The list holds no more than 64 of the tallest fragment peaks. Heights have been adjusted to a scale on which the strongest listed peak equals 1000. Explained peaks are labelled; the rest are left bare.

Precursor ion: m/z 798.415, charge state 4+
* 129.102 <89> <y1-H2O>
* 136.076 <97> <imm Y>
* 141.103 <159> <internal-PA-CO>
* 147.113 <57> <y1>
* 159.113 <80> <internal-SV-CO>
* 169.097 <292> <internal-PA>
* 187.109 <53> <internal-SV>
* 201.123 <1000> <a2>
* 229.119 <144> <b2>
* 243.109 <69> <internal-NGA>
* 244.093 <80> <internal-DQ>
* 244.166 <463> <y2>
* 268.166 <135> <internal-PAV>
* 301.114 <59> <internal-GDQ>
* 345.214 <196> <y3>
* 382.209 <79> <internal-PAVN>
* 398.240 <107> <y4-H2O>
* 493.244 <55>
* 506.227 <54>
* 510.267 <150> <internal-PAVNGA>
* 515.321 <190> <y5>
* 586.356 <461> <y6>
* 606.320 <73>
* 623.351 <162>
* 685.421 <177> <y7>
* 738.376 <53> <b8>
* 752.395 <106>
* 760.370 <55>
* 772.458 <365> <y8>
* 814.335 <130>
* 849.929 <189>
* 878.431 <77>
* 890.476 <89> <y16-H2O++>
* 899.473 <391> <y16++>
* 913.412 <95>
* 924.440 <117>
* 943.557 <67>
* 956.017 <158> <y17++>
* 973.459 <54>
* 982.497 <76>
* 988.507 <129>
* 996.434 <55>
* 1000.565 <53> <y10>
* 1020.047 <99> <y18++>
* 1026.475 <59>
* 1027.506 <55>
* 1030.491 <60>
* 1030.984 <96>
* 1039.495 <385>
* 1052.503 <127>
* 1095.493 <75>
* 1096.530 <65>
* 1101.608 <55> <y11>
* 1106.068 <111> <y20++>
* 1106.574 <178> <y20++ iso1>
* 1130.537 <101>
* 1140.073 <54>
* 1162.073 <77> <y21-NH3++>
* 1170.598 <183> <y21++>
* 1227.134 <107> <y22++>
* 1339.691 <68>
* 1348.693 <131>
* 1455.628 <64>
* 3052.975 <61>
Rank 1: DIPAVNGAIEGDQIVYRDYTDISVAVATPK
Confidence: very high, 99%
Mods: none | Chemical formula: C141H224N36O48 | Matched intensity: 68% | Backbone bonds with an ion: 16 of 29 | Precursor neutral mass: 3189.631 Da | Order not shown by the fragments: D1-I2, P3-A8, G11-D12, V15-Y19, D21-I22, V26-A27

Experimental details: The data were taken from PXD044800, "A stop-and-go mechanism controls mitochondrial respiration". The sample was prepared from Saccharomyces cerevisiae. Experimental condition: material: mitochondria. Proteins were cut into peptides with trypsin. Recorded on Orbitrap Exploris 480.